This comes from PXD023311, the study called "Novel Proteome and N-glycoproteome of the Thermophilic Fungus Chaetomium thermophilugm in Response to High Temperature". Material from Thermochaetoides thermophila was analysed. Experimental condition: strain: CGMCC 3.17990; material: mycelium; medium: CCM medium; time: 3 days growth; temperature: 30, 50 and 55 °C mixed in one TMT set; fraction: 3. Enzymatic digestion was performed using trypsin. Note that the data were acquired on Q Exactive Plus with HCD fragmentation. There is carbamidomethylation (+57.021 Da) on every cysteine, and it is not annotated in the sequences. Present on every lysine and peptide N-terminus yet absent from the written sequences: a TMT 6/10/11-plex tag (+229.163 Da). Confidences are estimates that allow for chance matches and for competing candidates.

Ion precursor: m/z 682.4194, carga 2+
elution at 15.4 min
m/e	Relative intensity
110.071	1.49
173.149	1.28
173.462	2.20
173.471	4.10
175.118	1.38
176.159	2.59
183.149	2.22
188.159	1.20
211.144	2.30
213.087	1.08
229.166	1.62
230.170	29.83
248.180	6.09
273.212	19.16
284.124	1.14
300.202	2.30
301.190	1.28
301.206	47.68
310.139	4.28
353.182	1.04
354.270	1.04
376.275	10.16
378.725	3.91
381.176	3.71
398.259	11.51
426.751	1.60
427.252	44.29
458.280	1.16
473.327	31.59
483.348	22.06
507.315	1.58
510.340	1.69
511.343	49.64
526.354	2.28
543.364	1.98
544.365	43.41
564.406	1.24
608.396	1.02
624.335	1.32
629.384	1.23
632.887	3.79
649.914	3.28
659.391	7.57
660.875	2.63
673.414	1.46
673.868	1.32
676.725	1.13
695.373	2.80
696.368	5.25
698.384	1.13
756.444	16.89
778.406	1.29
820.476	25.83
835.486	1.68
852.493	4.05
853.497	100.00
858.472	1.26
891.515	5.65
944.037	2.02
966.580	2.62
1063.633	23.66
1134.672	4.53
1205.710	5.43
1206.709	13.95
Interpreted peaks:
376.28,y1 +K
473.33,y2 +P
544.37,y3 +A
659.39,y4 +D
756.44,y5 +P
378.73,y5(2+)
853.50,y6 +P
427.25,y6(2+)
966.58,y7 +I
1063.63,y8 +P
301.21,b1 +A
398.26,b2 +P
511.34,b3 +I
608.40,b4 +P
820.48,b6 +PD
891.52,b7 +A
526.35,y3-18
835.49,y6-18
273.21,a1
483.35,a3
673.41,prec-18(2+)
183.15,internal PI-28
211.14,internal PI
213.09,internal PD
284.12,internal PDA
310.14,internal PPD
381.18,internal PPDA
230.17,whole tag
Peptide candidates: {"APIPPDAPK": "99%"}
Molecular formula: C58[13C]8H108N12[15N]2O16 | Calculated monoisotopic mass: 1362.8277 Da | Precursor mass error: -2.5 ppm | Explained intensity: 85% | Backbone bonds with an ion: 8 of 8 | Source protein: Methyltransferase-like protein (CTHT_0058360, G0SCT5) | Species: Chaetomium thermophilum | Observed mass: 1362.824 Da | Order taken from the database: none